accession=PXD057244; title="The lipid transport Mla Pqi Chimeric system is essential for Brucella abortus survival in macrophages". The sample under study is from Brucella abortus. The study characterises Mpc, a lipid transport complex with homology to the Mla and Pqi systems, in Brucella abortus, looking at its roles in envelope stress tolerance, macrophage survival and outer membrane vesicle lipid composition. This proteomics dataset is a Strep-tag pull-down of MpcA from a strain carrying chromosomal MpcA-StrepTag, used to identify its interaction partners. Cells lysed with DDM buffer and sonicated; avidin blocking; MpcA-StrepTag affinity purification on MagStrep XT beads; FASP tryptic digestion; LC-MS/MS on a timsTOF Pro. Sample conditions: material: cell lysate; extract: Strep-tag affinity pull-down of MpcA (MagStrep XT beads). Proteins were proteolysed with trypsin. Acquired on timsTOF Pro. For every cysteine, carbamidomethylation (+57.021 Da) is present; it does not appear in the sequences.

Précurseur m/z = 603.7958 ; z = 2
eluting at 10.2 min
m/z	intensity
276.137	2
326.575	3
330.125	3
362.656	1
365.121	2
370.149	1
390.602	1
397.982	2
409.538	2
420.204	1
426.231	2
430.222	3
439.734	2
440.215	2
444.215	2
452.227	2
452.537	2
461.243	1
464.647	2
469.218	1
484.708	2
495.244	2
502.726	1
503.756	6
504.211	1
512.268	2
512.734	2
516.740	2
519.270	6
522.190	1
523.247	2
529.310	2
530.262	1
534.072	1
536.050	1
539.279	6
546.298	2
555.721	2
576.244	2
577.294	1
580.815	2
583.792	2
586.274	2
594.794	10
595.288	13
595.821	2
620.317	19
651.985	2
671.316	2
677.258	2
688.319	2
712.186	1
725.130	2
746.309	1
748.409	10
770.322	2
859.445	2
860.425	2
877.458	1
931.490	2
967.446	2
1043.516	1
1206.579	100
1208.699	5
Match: EAEEKTVNMR, very strong, 99%
Chemical formula: C48H83N15O19S
Theoretical neutral mass: 1205.5710 Da
Mass error: +5.0 ppm
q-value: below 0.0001
Source protein: Threonine--tRNA ligase (thrS, Q57D65)
Residues: 614-623
Species: Brucella abortus
Interpreted peaks:
420.204 y3
519.270 y4
620.317 y5
748.409 y6
877.458 y7
503.756 y8 2+
539.279 y9 2+
330.125 b3
688.319 b6
516.740 b9 2+
859.445 y7-H2O
860.425 y7-NH3
430.222 y7-H2O 2+
495.244 y8-NH3 2+
530.262 y9-H2O 2+
594.794 p-H2O 2+
595.288 p-NH3 2+
1206.579 p